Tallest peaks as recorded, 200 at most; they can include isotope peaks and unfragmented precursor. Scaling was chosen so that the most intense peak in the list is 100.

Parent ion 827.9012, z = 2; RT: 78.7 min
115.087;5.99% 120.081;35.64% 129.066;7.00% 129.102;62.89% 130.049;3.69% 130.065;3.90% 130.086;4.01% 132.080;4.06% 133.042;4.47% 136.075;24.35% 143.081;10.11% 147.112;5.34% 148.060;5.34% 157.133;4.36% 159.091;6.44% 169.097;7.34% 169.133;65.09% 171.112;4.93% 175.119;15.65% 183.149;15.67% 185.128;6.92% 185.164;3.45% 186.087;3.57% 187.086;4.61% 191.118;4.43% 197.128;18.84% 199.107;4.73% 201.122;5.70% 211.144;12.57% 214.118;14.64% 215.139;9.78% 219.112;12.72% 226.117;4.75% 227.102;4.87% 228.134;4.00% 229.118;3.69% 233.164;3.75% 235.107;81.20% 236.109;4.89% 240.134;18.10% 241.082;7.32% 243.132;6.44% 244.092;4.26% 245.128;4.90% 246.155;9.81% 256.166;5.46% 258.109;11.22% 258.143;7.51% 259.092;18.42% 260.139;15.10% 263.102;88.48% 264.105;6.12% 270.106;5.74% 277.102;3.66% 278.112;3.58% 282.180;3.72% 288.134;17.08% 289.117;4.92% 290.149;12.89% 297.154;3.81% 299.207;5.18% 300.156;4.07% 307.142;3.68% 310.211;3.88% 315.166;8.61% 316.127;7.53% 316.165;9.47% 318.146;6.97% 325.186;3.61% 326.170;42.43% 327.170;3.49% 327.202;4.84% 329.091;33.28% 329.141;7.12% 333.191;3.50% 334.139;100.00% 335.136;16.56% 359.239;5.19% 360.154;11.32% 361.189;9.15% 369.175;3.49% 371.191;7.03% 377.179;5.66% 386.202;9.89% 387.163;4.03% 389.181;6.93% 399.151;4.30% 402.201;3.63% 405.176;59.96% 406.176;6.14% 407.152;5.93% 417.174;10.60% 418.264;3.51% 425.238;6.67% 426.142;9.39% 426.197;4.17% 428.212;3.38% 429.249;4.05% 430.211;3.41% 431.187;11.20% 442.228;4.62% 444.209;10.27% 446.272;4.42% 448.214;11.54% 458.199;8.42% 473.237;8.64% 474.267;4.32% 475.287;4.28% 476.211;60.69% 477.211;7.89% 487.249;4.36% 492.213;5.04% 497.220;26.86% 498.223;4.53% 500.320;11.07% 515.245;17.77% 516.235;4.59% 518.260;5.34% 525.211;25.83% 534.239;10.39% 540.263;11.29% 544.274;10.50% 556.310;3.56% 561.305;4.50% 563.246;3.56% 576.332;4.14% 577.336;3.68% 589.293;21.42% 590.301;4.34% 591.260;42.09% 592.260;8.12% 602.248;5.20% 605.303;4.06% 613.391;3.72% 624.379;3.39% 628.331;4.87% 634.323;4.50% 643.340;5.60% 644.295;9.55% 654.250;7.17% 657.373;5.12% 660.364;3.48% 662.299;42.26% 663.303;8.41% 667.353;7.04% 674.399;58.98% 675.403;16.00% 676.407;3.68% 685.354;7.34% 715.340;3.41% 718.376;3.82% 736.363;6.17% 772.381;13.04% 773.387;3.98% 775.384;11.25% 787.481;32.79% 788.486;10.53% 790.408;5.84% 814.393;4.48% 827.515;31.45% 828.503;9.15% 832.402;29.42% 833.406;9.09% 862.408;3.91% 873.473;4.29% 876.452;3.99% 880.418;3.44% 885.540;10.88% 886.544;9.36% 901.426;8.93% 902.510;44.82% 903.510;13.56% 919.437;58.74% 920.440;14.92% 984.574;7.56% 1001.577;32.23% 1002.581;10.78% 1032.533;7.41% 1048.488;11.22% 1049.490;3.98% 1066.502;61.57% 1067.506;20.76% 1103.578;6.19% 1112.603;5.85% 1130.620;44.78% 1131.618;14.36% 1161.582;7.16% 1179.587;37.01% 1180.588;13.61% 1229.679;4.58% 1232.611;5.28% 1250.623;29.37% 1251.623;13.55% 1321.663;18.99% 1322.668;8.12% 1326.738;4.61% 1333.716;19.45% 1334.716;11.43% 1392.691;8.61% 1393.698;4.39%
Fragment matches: 334.14 (b3), 263.10 (b2), 235.11 (a2), 1066.50 (y10), 476.21 (b5), 405.18 (b4), 919.44 (y9), 662.30 (y6), 591.26 (y5), 1179.59 (y11), 120.08 (Imm-F), 832.40 (y8), 589.29 (b6), 1067.51 (y10 iso1), 1321.66 (y13), 259.09 (y2-H2O), 240.13 (internal EK-H2O), 920.44 (y9 iso1), 214.12 (internal AAA), 1180.59 (y11 iso1), 290.15 (internal FAA), 219.11 (internal FA), 448.21 (a5), 775.38 (y7), 258.11 (internal AGE), 1048.49 (y10-H2O), 534.24 (y4), 444.21 (internal GEKE), 143.08 (internal AA), 386.20 (internal AGEK), 361.19 (internal FAAA), 833.41 (y8 iso1), 901.43 (y9-H2O), 315.17 (internal GEK), 1392.69 (y14), 458.20 (b5-H2O), 663.30 (y6 iso1), 592.26 (y5 iso1), 1322.67 (y13 iso1), 477.21 (b5 iso1), 316.13 (b3-H2O), 258.14 (internal EK), 1161.58 (y11-H2O), 371.19 (internal LAGE), 129.07 (internal AG), 185.13 (internal AL), 736.36 (b7), 406.18 (b4 iso1), 264.11 (b2 iso1), 115.09 (internal AA-CO), 377.18 (a4), 256.17 (internal AAL), 148.06 (y1), 171.11 (internal GL), 236.11 (a2 iso1), 327.20 (internal AAAL), 516.24 (y4-H2O), 561.31 (a6), 814.39 (y8-H2O), 191.12 (internal FA-CO), 1393.70 (y14 iso1), 157.13 (internal AL-CO), 590.30 (b6 iso1), 387.16 (b4-H2O), 1049.49 (y10-H2O iso1), 862.41 (b9-H2O), 297.15 (internal GEK-H2O), 130.05 (y1-H2O), 277.10 (y2), 880.42 (b9)
Candidate: DFAAALFSGLAGEKEE
Certainty: 0.99
Modifications: none
Molecular formula: C74H111N17O26
Error: -0.5 ppm
Cleavages seen: 13 of 15
Neutral mass: 1653.788 Da

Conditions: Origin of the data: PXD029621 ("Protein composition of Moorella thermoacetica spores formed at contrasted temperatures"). Origin (species): Moorella thermoacetica ATCC 39073. Proteins were proteolysed with trypsin. Instrument: Exactive Plus; fragmentation: HCD.